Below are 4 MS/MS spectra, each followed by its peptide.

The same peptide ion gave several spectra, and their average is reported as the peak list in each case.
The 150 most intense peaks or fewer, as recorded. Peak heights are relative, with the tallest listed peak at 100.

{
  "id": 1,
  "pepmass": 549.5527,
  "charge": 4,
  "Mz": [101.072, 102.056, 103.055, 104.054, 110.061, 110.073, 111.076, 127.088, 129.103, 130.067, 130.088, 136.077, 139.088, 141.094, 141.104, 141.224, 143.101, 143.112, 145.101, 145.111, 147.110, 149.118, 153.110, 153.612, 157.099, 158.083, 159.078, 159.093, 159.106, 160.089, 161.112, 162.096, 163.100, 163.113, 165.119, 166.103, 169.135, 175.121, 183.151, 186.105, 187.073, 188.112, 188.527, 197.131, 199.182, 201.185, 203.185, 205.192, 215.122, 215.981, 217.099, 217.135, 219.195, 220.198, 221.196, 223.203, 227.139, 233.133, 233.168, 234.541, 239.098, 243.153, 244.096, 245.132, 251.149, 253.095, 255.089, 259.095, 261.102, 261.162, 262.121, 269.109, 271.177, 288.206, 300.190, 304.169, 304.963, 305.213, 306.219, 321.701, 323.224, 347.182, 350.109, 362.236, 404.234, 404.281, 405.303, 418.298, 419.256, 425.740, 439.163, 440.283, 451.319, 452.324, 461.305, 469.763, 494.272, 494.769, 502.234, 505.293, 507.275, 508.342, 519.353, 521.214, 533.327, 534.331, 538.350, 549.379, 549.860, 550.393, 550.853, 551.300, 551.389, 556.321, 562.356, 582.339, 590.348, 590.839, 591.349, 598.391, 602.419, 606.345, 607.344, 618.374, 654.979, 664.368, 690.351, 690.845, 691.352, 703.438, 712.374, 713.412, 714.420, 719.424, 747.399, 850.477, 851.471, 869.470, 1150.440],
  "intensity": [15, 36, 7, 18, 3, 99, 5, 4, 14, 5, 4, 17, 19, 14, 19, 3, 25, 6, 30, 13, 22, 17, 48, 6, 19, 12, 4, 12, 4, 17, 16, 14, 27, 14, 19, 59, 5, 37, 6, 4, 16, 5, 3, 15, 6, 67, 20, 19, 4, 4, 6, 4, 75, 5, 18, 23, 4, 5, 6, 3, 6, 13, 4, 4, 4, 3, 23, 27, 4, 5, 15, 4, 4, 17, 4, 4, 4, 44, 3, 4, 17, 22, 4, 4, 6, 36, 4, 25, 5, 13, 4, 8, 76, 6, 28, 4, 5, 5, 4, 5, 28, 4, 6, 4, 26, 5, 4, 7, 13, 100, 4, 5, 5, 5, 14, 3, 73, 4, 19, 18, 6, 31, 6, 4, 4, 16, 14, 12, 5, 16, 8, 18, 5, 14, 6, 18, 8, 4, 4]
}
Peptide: (itraq8)-VGELLFNMHHDFK(itraq8) (confidence 99%)
Peak identities: 451.319 y1 +K(itraq8), 598.391 y2 +F, 713.412 y3 +D, 850.477 y4 +H, 425.740 y4^2, 494.272 y5^2 +H, 690.351 y8^2 +FNM, 404.281 b1 +(itraq8)-V, 461.305 b2 +G, 590.348 b3 +E, 703.438 b4 +L, 664.368 b9-H2O^2, 562.356 a3, 102.056 imm E, 104.054 imm M, 110.073 imm H, 305.213 cleaved tag, 111.076 imm H iso1, 306.219 cleaved tag iso1, 452.324 y1 iso1, 494.769 y5^2 iso1, 591.349 b3 iso1, 690.845 y8^2 iso1, 691.352 y8^2 iso2, 714.420 y3 iso1, 851.471 y4 iso1

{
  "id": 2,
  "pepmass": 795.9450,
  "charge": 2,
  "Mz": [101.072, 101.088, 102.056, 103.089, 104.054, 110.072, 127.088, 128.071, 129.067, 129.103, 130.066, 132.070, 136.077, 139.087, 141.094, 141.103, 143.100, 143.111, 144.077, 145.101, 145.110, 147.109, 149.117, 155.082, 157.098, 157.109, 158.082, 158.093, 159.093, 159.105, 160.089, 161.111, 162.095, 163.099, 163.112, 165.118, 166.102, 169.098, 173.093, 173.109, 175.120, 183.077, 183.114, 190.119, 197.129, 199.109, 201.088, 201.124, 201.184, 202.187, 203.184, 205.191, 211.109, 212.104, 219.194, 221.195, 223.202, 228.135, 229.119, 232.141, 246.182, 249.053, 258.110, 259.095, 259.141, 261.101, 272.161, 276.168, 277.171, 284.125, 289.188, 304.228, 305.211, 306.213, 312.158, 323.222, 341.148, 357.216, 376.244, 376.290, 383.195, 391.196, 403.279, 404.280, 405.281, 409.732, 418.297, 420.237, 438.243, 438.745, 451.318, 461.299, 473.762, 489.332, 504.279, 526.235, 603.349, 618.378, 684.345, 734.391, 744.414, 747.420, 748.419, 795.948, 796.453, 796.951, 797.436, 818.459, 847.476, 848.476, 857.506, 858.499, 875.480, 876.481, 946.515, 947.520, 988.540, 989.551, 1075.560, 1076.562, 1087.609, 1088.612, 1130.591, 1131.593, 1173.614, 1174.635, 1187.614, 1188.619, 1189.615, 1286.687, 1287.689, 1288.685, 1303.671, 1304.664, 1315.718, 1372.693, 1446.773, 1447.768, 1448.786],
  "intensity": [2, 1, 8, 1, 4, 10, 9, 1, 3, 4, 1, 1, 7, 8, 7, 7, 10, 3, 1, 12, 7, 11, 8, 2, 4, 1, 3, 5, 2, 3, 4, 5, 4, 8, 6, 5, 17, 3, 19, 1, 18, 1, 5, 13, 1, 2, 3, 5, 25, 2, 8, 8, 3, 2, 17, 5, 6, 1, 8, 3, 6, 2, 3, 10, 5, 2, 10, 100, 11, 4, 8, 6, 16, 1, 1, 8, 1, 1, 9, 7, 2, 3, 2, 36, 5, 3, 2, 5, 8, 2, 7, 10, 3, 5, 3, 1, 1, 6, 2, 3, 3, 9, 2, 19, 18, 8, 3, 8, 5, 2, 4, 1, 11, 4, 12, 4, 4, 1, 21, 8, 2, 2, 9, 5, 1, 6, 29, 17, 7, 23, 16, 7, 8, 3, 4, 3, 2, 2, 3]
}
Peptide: (itraq8)-VGPGELMVIDTR (confidence 99%)
Peak identities: 175.120 y1 +R, 276.168 y2 +T, 391.196 y3 +D, 504.279 y4 +I, 603.349 y5 +V, 734.391 y6 +M, 847.476 y7 +L, 1130.591 y10 +PGE, 1187.614 y11 +G, 404.280 b1 +(itraq8)-V, 461.299 b2 +G, 744.414 b5 +PGE, 857.506 b6 +L, 988.540 b7 +M, 1087.609 b8 +V, 1315.718 b10 +ID, 157.109 y1-H2O, 158.093 y1-NH3, 259.141 y2-NH3, 376.290 a1, 795.948 parent^2, 212.104 internal-GPG, 284.125 internal-PGE, 341.148 internal-GPGE, 102.056 imm E, 104.054 imm M, 305.211 cleaved tag, 277.171 y2 iso1, 306.213 cleaved tag iso1, 405.281 b1 iso1, 796.453 parent^2 iso1, 796.951 parent^2 iso2, 848.476 y7 iso1, 858.499 b6 iso1, 989.551 b7 iso1, 1088.612 b8 iso1, 1131.593 y10 iso1, 1188.619 y11 iso1, 1189.615 y11 iso2

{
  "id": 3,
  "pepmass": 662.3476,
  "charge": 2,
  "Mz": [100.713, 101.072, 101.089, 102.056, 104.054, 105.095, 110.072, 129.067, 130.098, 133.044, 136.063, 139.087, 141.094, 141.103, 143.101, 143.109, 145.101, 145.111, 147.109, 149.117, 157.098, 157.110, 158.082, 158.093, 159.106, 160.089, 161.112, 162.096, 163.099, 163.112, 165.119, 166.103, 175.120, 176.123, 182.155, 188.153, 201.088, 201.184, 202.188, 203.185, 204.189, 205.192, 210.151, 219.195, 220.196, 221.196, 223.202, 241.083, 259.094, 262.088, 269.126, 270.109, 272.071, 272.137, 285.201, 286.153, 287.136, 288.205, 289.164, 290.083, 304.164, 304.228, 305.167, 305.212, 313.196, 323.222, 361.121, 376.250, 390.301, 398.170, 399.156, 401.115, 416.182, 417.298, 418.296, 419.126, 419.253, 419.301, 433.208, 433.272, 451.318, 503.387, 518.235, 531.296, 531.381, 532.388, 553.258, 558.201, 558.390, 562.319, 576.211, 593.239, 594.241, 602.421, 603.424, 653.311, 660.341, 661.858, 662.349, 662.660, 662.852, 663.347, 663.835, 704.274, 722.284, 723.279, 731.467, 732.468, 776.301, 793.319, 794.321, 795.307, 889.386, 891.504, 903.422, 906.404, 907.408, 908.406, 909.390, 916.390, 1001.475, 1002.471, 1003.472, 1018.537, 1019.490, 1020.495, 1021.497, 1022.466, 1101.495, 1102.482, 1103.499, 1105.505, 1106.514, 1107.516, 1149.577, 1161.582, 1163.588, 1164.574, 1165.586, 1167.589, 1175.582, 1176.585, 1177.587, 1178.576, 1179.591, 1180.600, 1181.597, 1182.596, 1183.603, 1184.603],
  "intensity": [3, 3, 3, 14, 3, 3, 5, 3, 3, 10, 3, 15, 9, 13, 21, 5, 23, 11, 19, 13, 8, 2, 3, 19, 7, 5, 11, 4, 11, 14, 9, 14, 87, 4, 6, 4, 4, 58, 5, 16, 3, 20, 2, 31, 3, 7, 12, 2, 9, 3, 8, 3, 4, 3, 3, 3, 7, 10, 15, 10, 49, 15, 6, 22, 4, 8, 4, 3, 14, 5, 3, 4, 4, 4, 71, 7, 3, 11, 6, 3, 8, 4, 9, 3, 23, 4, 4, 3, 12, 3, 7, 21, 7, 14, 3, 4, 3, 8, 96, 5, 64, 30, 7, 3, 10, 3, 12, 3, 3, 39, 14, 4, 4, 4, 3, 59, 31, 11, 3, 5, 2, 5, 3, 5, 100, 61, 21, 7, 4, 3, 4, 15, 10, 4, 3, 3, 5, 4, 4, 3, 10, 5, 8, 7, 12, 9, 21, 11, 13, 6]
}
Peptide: (itraq8)-LLAEC(cam)EER (confidence 99%)
Peak identities: 175.120 y1 +R, 304.164 y2 +E, 433.208 y3 +E, 593.239 y4 +C(cam), 722.284 y5 +E, 793.319 y6 +A, 906.404 y7 +L, 418.296 b1 +(itraq8)-L, 531.381 b2 +L, 602.421 b3 +A, 731.467 b4 +E, 891.504 b5 +C(cam), 1149.577 b7 +EE, 157.110 y1-H2O, 158.093 y1-NH3, 286.153 y2-H2O, 287.136 y2-NH3, 416.182 y3-NH3, 576.211 y4-NH3, 704.274 y5-H2O, 776.301 y6-NH3, 889.386 y7-NH3, 390.301 a1, 503.387 a2, 662.349 parent^2, 361.121 internal-AEC(cam), 401.115 internal-EC(cam)E-H2O, 419.126 internal-EC(cam)E, 102.056 imm E, 133.044 imm C(cam), 305.212 cleaved tag, 176.123 y1 iso1, 305.167 y2 iso1, 419.301 b1 iso1, 532.388 b2 iso1, 594.241 y4 iso1, 603.424 b3 iso1, 662.852 parent^2 iso1, 663.347 parent^2 iso2, 723.279 y5 iso1, 732.468 b4 iso1, 794.321 y6 iso1, 907.408 y7 iso1, 908.406 y7 iso2

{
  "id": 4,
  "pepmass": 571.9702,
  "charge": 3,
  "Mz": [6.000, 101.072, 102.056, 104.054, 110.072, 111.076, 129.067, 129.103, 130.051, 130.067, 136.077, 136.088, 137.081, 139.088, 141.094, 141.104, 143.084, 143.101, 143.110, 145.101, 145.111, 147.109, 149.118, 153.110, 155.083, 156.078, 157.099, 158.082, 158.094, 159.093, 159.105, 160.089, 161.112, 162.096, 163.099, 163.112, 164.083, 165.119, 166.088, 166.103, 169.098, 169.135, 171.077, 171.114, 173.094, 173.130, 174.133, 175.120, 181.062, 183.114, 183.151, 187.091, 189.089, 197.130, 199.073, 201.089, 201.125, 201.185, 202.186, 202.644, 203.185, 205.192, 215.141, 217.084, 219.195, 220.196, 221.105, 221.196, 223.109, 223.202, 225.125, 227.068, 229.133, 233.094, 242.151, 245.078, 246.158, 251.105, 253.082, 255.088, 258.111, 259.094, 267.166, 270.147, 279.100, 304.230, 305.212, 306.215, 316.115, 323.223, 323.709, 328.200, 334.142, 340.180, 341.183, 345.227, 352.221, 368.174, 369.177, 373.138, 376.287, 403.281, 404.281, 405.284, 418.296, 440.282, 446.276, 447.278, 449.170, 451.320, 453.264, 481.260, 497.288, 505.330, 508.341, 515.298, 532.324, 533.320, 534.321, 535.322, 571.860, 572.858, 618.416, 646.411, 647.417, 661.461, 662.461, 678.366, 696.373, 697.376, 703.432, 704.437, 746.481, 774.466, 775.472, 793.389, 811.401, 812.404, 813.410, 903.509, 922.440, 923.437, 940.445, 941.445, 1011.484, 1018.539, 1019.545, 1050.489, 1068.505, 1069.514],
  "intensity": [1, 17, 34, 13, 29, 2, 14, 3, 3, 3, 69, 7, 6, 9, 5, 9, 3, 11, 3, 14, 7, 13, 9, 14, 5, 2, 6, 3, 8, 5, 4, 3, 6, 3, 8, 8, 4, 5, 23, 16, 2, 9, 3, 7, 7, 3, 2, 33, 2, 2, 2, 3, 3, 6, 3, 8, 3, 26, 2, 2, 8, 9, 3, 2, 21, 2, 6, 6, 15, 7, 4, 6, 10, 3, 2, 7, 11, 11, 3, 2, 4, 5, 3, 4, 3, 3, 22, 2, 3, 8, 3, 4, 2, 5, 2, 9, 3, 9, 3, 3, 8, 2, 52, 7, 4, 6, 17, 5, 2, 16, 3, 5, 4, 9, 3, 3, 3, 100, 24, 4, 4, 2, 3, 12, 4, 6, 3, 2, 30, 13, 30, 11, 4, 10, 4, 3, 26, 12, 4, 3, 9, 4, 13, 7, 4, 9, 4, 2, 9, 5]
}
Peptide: (itraq8)-VELGAEDYSTVAR (confidence 99%)
Peak identities: 175.120 y1 +R, 246.158 y2 +A, 345.227 y3 +V, 446.276 y4 +T, 696.373 y6 +YS, 811.401 y7 +D, 940.445 y8 +E, 1011.484 y9 +A, 1068.505 y10 +G, 404.281 b1 +(itraq8)-V, 646.411 b3 +EL, 703.432 b4 +G, 774.466 b5 +A, 903.509 b6 +E, 1018.539 b7 +D, 158.094 y1-NH3, 229.133 y2-NH3, 328.200 y3-NH3, 678.366 y6-H2O, 340.180 y6-NH3^2, 793.389 y7-H2O, 922.440 y8-H2O, 1050.489 y10-H2O, 376.287 a1, 505.330 a2, 618.416 a3, 746.481 a5, 101.072 internal-GA-CO, 129.067 internal-GA, 171.077 internal-ST-H2O, 171.114 internal-LG, 173.094 internal-AE-CO, 173.130 internal-TV-CO, 183.114 internal-TV-H2O, 189.089 internal-ST, 201.089 internal-AE, 201.125 internal-TV, 217.084 internal-ED-CO, 223.109 internal-YS-CO, 227.068 internal-ED-H2O, 233.094 internal-YS-H2O, 242.151 internal-LGA, 245.078 internal-ED, 251.105 internal-YS, 258.111 internal-GAE, 279.100 internal-DY, 316.115 internal-AED, 373.138 internal-GAED, 102.056 imm E, 136.077 imm Y, 305.212 cleaved tag, 137.081 imm Y iso1, 306.215 cleaved tag iso1, 405.284 b1 iso1, 447.278 y4 iso1, 647.417 b3 iso1, 697.376 y6 iso1, 704.437 b4 iso1, 775.472 b5 iso1, 812.404 y7 iso1, 813.410 y7 iso2, 923.437 y8-H2O iso1, 941.445 y8 iso1, 1019.545 b7 iso1, 1069.514 y10 iso1

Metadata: This one is from Escherichia coli. Peptides were fragmented with HCD.